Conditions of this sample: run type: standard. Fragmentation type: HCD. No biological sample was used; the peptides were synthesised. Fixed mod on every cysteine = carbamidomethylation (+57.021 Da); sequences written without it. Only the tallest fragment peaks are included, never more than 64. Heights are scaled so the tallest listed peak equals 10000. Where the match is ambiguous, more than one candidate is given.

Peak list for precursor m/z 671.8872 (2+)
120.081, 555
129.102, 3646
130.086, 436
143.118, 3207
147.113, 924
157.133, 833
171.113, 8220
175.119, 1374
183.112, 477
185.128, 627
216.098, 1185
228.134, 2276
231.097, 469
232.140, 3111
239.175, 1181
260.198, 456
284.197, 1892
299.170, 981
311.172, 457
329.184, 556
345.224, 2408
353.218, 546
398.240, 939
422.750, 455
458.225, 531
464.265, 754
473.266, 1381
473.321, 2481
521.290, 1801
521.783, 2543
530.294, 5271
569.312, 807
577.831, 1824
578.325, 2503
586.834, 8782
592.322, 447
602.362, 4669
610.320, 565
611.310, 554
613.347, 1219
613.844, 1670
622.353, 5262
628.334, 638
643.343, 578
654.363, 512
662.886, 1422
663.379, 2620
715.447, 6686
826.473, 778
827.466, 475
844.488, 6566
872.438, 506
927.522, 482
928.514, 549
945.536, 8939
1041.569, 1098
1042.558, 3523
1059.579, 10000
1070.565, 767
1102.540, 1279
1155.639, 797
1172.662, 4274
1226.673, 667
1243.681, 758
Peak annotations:
ion	m/z
y1	175.12
y2	232.14
y3	345.22
y4	473.32
y5	602.36
y6	715.45
y7	844.49
y7++	422.75
y8	945.54
y9	1059.58
y9++	530.29
y10	1172.66
y10++	586.83
y11++	622.35
b2	171.11
b3	284.20
b4	398.24
b6	628.33
y7-H2O	826.47
y7-NH3	827.47
y8-H2O	927.52
y8-NH3	928.51
y8-H2O++	464.27
y9-H2O	1041.57
y9-NH3	1042.56
y9-H2O++	521.29
y9-NH3++	521.78
y10-NH3	1155.64
y10-H2O++	577.83
y10-NH3++	578.33
y11-NH3	1226.67
y11-H2O++	613.35
y11-NH3++	613.84
b6-H2O	610.32
a2	143.12
precursor-H2O++	662.89
precursor-NH3++	663.38
int AL-CO	157.13
int AL	185.13
int NT	216.10
int LN	228.13
int TE	231.10
int ALN	299.17
int LNT-H2O	311.17
int LNT	329.18
int LNTE	458.23
Candidate peptides:
- VALNTEIEKLGR	99%
Monoisotopic mass: 1341.7616 Da
Explained intensity: 88%
Bond coverage: 11 of 11
Order not fixed by the main ion series: none